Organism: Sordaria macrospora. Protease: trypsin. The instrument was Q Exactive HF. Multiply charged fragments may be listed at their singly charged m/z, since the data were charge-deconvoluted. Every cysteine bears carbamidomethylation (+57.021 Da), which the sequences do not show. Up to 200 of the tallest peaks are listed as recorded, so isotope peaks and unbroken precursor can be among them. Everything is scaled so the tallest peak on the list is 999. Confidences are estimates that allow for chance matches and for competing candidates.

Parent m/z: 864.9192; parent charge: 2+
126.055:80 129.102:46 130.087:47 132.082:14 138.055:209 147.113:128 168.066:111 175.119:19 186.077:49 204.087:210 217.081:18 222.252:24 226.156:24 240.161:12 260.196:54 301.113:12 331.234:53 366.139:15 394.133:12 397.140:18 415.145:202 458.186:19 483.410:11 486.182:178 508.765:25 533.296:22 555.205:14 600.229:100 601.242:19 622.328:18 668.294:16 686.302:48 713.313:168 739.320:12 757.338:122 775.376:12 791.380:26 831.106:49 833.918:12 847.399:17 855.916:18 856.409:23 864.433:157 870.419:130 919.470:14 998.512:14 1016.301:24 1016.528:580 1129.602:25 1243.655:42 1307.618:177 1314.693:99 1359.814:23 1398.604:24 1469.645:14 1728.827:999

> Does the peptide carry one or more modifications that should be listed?
Yes, the peptide carries cyclisation to pyroglutamate on the N-terminus.

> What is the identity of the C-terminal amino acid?
The residue is lysine (K).

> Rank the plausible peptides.
(-17.03)-QSTDANLPKEESDAIK (confident)

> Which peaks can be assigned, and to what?
ion	m/z
y1	147.113
y2	260.196
y3	331.234
y5	533.296
y7	791.380
y8	919.470
y9	1016.528
y9++	508.765
y10	1129.602
y11	1243.655
y11++	622.328
y12	1314.693
b4	415.145
b5	486.182
b6	600.229
b7	713.313
b13	1398.604
b14	1469.645
y1-H2O	129.102
y1-NH3	130.087
y9-H2O	998.512
b4-H2O	397.140
a5	458.186
prec-H2O++	855.916
prec-NH3++	856.409
prec	1728.827
TD internal	217.081
PK internal	226.156
DAN internal	301.113
PKEESD internal	686.302

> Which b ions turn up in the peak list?
b4, b5, b6, b7, b13 and b14.